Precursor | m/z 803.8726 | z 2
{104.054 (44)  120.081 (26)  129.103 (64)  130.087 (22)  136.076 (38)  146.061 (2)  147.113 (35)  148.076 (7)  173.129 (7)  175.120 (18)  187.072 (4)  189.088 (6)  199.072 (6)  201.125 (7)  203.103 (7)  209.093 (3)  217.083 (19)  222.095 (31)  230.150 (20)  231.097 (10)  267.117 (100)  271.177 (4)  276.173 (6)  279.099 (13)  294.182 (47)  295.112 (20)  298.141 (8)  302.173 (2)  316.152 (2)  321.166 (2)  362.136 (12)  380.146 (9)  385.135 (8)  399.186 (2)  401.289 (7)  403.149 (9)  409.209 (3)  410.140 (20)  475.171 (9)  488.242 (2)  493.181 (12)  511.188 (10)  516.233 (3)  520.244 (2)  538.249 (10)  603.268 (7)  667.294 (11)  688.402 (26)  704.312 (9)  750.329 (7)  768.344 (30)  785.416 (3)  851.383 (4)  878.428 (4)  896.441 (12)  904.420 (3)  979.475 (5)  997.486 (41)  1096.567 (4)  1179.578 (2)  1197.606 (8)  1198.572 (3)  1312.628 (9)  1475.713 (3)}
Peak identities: 147.113 y1 +K, 294.182 y2 +F, 409.209 y3 +D, 538.249 y4 +E, 667.294 y5 +E, 768.344 y6 +T, 896.441 y7 +K, 997.486 y8 +T, 1096.567 y9 +V, 1197.606 y10 +T, 1312.628 y11 +D, 295.112 b2 +MY, 410.140 b3 +D, 511.188 b4 +T, 129.103 y1-H2O, 130.087 y1-NH3, 276.173 y2-H2O, 520.244 y4-H2O, 750.329 y6-H2O, 878.428 y7-H2O, 979.475 y8-H2O, 493.181 b4-H2O, 267.117 a2, 173.129 int(TV-CO), 189.088 int(DT-CO), 199.072 int(DT-H2O), 201.125 int(TV), 203.103 int(TE-CO), 217.083 int(DT), 230.150 int(TK), 231.097 int(TE), 279.099 int(YD), 298.141 int(DTV-H2O), 302.173 int(TVT), 316.152 int(DTV), 362.136 int(YDT-H2O), 380.146 int(YDT), 475.171 int(TEED), 104.054 imm(M), 120.081 imm(F), 136.076 imm(Y)
First choice: MYDTVTKTEEDFK (secure)
Mods: none | Mass error: +4.6 ppm | Share of listed intensity explained: 82% | Bond coverage: 11 of 12 | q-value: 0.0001 | Source protein: Glutaconate CoA-transferase subunit A (HMPREF9195_01431, A0AA87NU66) | Protein positions: 264-276

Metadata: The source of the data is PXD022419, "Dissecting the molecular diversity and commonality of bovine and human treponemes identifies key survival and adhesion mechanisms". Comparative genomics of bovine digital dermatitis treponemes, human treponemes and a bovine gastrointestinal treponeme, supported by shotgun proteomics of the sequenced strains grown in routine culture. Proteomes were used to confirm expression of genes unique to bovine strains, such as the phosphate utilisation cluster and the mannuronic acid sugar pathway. The sample: organism: Treponema sp. T19; material: cell pellet. The proteins underwent trypsin digestion. The measurements were made on Q Exactive.